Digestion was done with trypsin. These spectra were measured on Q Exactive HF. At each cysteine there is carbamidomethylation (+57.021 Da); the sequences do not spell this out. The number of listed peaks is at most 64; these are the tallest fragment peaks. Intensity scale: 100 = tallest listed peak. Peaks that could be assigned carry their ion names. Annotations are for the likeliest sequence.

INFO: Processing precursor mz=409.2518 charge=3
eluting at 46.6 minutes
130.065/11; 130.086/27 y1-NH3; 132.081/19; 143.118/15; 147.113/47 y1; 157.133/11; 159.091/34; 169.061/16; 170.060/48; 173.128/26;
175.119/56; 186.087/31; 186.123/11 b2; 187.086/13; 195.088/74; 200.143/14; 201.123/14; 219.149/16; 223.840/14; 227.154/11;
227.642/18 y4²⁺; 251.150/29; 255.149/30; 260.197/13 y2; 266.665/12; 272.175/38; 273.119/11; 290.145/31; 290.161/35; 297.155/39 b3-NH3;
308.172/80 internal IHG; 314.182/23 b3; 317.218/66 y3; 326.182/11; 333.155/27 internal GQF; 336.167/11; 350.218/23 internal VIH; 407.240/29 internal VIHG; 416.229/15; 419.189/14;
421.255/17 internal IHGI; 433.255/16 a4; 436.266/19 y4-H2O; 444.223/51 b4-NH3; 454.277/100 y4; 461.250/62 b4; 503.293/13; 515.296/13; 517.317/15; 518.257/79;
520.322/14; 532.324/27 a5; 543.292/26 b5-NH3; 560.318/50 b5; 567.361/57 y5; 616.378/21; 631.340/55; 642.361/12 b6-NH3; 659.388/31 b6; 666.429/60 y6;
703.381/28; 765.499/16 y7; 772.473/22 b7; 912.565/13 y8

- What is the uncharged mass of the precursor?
  1224.734 Da, i.e. (m/z − 1.00728) × 3.

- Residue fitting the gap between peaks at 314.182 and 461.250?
  Spacing 147.068 -> phenylalanine (F), residue mass 147.068.

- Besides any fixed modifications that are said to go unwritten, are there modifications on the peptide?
  None.

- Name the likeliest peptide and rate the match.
  KGQFVVIHGIK [99%]

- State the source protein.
  Photosynthetic NDH subunit of subcomplex B 1, chloroplastic (KK1_000062, A0A151SGN4), residues 308 to 318.

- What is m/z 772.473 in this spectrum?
  That peak, m/z 772.473, is b7: the first 7 residues (KGQFVVI), charge 1+.

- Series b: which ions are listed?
  b2, b3, b4, b5, b6 and b7.

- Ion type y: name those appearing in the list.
  y1, y2, y3, y4, y5, y6, y7 and y8.